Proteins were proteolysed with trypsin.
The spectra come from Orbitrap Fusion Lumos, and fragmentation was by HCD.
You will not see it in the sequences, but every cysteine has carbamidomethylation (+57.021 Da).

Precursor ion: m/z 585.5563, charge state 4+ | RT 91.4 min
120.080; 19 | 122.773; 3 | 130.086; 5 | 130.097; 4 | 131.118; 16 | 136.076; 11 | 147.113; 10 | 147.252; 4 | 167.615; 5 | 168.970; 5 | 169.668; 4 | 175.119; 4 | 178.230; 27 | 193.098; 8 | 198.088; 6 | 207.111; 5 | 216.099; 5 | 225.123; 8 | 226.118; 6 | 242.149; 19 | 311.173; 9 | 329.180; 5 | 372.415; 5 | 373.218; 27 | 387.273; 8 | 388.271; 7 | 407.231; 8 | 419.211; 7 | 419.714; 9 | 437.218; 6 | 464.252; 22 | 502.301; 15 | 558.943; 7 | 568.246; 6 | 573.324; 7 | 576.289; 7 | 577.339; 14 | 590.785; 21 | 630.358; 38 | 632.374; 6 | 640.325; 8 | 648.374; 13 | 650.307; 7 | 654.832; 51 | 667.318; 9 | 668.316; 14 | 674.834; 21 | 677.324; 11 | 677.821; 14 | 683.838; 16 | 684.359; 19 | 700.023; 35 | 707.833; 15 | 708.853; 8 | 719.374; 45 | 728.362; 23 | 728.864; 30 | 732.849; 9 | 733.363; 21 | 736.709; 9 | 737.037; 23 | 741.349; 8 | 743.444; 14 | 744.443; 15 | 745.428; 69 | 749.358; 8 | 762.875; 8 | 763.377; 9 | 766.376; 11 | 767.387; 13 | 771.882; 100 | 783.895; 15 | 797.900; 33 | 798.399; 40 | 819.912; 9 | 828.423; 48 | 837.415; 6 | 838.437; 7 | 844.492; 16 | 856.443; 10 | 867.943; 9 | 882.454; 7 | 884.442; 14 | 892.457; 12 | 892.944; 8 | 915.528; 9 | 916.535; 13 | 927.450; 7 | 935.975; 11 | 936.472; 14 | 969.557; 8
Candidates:
1) LQGGLSQLSFPLSVEPALGPYK + a calcium ion in place of two protons (+37.947 Da) (site open)	90%
Peak labels:
120.080  imm. F
130.086  y1-NH3
136.076  imm. Y
147.113  y1
225.123  b2-NH3
242.149  b2
311.173  int. LSQ-H2O
329.180  int. LSQ
373.218  y7(2+)
407.231  y3
464.252  y4
577.339  y5
648.374  y6
654.832  y12(2+)
684.359  b7
728.362  y13(2+)
728.864  y13(2+) isotope
745.428  y7
762.875  y14-H2O(2+)
763.377  y14-NH3(2+)
771.882  y14(2+)
819.912  y15-NH3(2+)
828.423  y15(2+)
892.457  y16(2+)
927.450  y17-NH3(2+)
935.975  y17(2+)
936.472  y17(2+) isotope